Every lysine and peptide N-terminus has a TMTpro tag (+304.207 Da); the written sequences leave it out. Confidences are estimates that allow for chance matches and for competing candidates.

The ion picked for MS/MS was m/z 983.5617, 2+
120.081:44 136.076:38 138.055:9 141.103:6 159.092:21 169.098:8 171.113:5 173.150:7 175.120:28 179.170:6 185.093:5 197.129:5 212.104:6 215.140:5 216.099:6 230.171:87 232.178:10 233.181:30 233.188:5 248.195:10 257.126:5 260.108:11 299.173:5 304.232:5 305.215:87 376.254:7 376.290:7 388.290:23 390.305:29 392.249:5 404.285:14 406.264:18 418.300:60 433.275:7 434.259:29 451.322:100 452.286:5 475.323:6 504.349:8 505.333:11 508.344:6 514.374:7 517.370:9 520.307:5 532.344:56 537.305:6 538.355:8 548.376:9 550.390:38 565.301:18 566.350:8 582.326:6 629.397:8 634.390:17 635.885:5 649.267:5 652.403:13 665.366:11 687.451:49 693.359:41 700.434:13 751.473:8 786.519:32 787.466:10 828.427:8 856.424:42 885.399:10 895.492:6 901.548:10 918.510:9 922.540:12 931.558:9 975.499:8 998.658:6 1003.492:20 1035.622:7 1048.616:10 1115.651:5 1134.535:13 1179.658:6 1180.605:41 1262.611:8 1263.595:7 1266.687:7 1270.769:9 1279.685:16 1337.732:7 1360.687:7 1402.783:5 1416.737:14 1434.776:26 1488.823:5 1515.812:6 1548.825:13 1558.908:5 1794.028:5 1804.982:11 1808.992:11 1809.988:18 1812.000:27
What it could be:
1. INPASMFDVHVK (prob. 99%)
Modified residues: only the fixed ones
Molecular formula: C77[13C]14H146N18[15N]4O23S
Mass error: +4.3 ppm
Explained intensity: 44%
Backbone bonds with an ion: 11 of 11
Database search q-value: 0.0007
Protein: Glycogen phosphorylase, brain form (Pygb, Q8CI94)
Taxon: Mus musculus
Observed mass: 1965.109 Da
Fragment matches:
120.081 immonium F
305.215 intact tag
390.305 a1
418.300 b1
451.322 y1
504.349 a2
532.344 b2
550.390 y2
629.397 b3
649.267 PASMFD internal
687.451 y3
700.434 b4
786.519 y4
787.466 b5
901.548 y5
918.510 b6
1048.616 y6
1179.658 y7
1180.605 b8
1266.687 y8
1279.685 b9
1337.732 y9
1416.737 b10
1434.776 y10
1515.812 b11
1548.825 y11

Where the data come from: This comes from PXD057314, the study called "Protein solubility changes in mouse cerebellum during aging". The sample material stems from Mus musculus. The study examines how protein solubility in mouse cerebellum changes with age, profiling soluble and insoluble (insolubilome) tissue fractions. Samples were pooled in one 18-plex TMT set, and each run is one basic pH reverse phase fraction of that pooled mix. Experimental condition: run type: fraction series; material: cerebellum; fraction: 30. Proteolytic enzyme: trypsin. Spectra were acquired by HCD fragmentation; the instrument was Orbitrap Exploris 480.